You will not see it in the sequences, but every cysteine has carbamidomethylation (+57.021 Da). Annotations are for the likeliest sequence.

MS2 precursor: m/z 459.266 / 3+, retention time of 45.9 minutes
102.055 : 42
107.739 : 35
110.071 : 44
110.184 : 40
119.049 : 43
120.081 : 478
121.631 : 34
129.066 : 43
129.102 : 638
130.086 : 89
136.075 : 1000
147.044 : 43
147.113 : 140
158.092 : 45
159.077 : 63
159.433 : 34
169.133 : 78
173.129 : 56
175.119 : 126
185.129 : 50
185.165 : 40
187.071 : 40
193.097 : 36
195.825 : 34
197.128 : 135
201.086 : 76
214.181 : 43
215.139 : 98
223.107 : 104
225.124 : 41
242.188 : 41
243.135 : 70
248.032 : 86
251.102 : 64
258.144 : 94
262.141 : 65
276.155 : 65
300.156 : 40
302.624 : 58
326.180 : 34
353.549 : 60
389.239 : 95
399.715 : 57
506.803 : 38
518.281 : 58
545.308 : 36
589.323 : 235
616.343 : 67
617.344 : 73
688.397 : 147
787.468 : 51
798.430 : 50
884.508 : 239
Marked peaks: y(1) = 147.113; y(2) = 276.155; y(3) = 389.239; y(4) = 518.281; y(5) = 589.323; y(8) = 884.508; y(9)(2+) = 506.803; b(2) = 251.102; b(6) = 688.397; b(7) = 787.468; y(1)-H2O = 129.102; y(1)-NH3 = 130.086; y(2)-H2O = 258.144; a(2) = 223.107; PV-CO internal = 169.133; PV internal = 197.128; AE internal = 201.086; EL-CO internal = 215.139; EL-H2O internal = 225.124; LK internal = 242.188; EL internal = 243.135; VAE internal = 300.156; immonium E = 102.055; immonium Y = 136.075
Putative peptide: YSLKPVVAELEK [99%]
PTMs: none
Share of listed intensity explained: 66%
Backbone bonds with an ion: 9 of 11
Organism: Aspergillus brasiliensis
Observed mass: 1374.776 Da
Stretches of unproven order: Y1-S2, P5-V6

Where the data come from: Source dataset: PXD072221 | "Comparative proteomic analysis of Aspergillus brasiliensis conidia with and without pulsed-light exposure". The sample under study is from Aspergillus brasiliensis CBS 101740. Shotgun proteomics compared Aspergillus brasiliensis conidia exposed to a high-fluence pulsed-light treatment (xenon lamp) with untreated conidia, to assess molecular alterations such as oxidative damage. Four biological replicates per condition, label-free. The sample: strain: CBS 101740; material: conidia; treatment: pulsed light; dose: 1.24 J/cm2. The digesting enzyme was trypsin. Mass spectrometer: Q Exactive HF.